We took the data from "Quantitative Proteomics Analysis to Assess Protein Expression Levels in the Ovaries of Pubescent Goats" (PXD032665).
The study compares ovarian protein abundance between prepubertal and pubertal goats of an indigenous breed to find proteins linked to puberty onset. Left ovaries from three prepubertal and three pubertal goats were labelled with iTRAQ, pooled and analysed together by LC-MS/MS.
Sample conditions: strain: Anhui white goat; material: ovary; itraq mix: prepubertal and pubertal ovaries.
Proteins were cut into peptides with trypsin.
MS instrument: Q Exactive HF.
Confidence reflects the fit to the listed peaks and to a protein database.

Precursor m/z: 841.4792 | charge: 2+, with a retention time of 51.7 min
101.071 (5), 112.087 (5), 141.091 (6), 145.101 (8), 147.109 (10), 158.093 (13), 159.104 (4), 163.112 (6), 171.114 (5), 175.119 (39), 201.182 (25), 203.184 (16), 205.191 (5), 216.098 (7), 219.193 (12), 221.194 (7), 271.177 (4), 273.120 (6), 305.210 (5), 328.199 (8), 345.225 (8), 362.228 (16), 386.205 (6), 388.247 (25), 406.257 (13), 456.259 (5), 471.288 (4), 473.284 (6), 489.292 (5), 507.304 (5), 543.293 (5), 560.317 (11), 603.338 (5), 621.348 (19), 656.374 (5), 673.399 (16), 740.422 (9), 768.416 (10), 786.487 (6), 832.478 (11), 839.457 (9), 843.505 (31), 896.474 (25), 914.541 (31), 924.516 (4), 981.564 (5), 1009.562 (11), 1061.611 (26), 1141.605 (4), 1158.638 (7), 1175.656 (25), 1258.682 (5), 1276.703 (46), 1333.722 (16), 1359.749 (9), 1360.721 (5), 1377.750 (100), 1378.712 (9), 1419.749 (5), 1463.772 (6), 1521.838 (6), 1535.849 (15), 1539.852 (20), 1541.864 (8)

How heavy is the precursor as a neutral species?
1680.944 Da, i.e. (m/z − 1.00728) × 2.

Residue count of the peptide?
Peptide length = 13 residues.

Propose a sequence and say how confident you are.
(itraq8)-TTNFAGILSQGLR (confidence 99%)

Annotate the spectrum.
immonium Q 101.071; immonium R-NH3 112.087; y1-NH3 158.093; GI internal 171.114; y1 175.119; TN internal 216.098; y2-NH3 271.177; SQG internal 273.120; tag ion 305.210; y3-NH3 328.199; y3 345.225; LSQG internal 386.205; b1 406.257; y4-NH3 456.259; y4 473.284; b2-H2O 489.292; b2 507.304; y5-NH3 543.293; y5 560.317; b3-H2O 603.338; b3 621.348; y6-NH3 656.374; y6 673.399; a4 740.422; b4 768.416; y7 786.487; p-H2O++ 832.478; b5 839.457; y8 843.505; b6 896.474; y9 914.541; a7 981.564; b7 1009.562; y10 1061.611; y11-NH3 1158.638; y11 1175.656; y12-H2O 1258.682; y12 1276.703

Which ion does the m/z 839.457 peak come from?
Assignment for m/z 839.457: b5, i.e. the first 5 residues (TTNFA), charge 1+.

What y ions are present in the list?
y1, y3, y4, y5, y6, y7, y8, y9, y10, y11 and y12.

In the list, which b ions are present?
b1, b2, b3, b4, b5, b6 and b7.

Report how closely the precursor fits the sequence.
Theoretical m/z 841.4806; mass error -1.6 ppm.